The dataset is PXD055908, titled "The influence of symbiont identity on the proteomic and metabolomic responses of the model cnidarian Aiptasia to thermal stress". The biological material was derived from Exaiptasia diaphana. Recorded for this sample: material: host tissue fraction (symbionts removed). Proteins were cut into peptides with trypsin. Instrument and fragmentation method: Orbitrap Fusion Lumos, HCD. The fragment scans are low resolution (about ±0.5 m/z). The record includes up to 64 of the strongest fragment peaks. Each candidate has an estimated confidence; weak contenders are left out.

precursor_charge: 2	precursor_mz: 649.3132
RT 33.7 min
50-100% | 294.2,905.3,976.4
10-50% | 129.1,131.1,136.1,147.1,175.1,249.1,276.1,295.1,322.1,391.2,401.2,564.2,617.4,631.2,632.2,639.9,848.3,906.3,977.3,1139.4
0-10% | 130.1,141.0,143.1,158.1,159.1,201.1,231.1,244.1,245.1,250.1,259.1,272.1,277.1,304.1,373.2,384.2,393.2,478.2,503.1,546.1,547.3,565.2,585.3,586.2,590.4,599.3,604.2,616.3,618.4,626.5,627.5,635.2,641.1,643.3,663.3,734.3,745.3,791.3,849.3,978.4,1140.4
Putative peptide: [Carbamidomethyl]-TYAGGQVYPER
Probability: 0.80
Identified fragments:
131.1  a1
136.1  imm Y
158.1  y1-17
159.1  b1
175.1  y1
294.2  a2
322.1  b2
384.2  y3-17
393.2  b3
401.2  y3
547.3  y4-17
564.2  y4
565.2  y4 M+1
635.2  b6
663.3  y5
734.3  b7
791.3  y6
848.3  y7
849.3  y7 M+1
905.3  y8
906.3  y8 M+1
976.4  y9
977.3  y9 M+1
1139.4  y10
1140.4  y10 M+1